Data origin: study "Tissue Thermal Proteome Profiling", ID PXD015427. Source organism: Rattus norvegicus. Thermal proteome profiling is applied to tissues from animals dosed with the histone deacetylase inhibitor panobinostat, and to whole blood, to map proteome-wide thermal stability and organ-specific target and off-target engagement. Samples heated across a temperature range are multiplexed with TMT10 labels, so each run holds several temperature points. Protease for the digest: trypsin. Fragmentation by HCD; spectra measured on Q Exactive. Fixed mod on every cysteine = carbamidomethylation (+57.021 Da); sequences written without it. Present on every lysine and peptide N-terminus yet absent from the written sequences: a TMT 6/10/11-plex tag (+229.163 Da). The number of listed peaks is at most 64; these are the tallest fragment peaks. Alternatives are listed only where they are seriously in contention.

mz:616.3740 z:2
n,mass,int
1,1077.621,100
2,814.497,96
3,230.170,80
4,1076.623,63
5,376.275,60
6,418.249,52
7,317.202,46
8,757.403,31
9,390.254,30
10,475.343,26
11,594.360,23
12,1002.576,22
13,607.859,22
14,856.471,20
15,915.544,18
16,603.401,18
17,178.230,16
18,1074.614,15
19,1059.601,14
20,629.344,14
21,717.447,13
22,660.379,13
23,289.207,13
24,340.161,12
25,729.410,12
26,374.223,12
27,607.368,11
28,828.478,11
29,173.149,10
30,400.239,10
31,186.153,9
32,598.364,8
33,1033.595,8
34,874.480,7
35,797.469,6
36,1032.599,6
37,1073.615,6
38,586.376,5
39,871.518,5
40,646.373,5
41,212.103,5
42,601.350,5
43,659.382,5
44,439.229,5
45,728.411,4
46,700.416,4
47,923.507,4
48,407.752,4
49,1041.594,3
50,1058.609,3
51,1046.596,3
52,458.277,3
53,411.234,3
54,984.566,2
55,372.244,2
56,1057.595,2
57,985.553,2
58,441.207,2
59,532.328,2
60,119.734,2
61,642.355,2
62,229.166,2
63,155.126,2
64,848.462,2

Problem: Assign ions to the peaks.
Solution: 376.28 y1 +K, 475.34 y2 +V, 603.40 y3 +Q, 717.45 y4 +N, 814.50 y5 +P, 407.75 y5++, 915.54 y6 +T, 458.28 y6++, 317.20 b1 +S, 418.25 b2 +T, 629.34 b4 +PN, 757.40 b5 +Q, 856.47 b6 +V, 586.38 y3-NH3, 700.42 y4-NH3, 797.47 y5-NH3, 400.24 b2-H2O, 289.21 a1, 390.25 a2, 601.35 a4, 729.41 a5, 828.48 a6, 607.37 prec-H2O++, 607.86 prec-NH3++, 212.10 int. PN, 340.16 int. PNQ, 439.23 int. PNQV, 441.21 int. TPNQ, 230.17 whole tag

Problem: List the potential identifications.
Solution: {"STPNQVK": "99%"}

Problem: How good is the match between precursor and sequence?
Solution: Error -0.3 ppm vs. calculated m/z 616.3742.

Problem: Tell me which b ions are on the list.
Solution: b1, b2, b4, b5 and b6.